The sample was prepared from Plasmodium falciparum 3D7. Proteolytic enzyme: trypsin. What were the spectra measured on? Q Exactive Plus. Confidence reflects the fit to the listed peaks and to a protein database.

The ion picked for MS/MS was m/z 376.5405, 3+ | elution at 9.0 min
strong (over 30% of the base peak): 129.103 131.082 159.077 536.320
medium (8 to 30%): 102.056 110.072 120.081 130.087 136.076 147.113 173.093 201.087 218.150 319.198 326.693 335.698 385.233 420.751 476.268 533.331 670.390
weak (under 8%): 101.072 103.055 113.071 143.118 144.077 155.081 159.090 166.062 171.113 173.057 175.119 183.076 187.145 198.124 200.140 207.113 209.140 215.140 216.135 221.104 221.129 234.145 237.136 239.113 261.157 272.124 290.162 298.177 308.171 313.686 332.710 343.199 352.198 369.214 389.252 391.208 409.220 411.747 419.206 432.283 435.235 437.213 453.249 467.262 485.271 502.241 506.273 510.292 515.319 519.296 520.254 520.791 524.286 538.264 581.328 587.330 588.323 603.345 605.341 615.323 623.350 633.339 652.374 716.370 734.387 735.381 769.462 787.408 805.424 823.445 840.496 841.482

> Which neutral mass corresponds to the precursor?
The expression (m/z − 1.00728) × 3 evaluates to 1126.600 Da.

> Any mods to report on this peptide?
No.

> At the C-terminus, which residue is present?
Lysine, K.

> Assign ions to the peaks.
102.056 = E immonium; 110.072 = H immonium; 129.103 = y1-H2O; 130.087 = y1-NH3; 131.082 = a2; 143.118 = AV-CO internal; 147.113 = y1; 155.081 = TA-H2O internal; 159.077 = b2; 171.113 = AV internal; 173.093 = TA internal; 183.076 = AE-H2O internal; 187.145 = TL-CO internal; 200.140 = y2-H2O; 201.087 = AE internal; 209.140 = VH-CO internal; 215.140 = TL internal; 218.150 = y2; 221.104 = HT-H2O internal; 237.136 = VH internal; 239.113 = HT internal; 272.124 = AEA internal; 308.171 = AVH internal; 319.198 = y3; 326.693 = y6-H2O++; 335.698 = y6++; 352.198 = HTL internal; 385.233 = y7++; 409.220 = AVHT internal; 411.747 = y8-H2O++; 420.751 = y8++; 432.283 = y4; 437.213 = EAVH internal; 453.249 = HTLT internal; 476.268 = y9-H2O++; 485.271 = y9++; 515.319 = y5-H2O; 520.791 = y10++; 533.331 = y5; 652.374 = y6-H2O; 670.390 = y6; 769.462 = y7; 840.496 = y8

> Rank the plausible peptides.
SAEAVHTLTAK, 99%

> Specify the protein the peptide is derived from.
Parasitophorous vacuolar protein 1 (PF3D7_1129100, Q8II72), residues 28 to 38.

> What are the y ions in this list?
y1, y2, y3, y4, y5, y6, y7, y8, y9 and y10.

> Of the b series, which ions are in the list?
b2.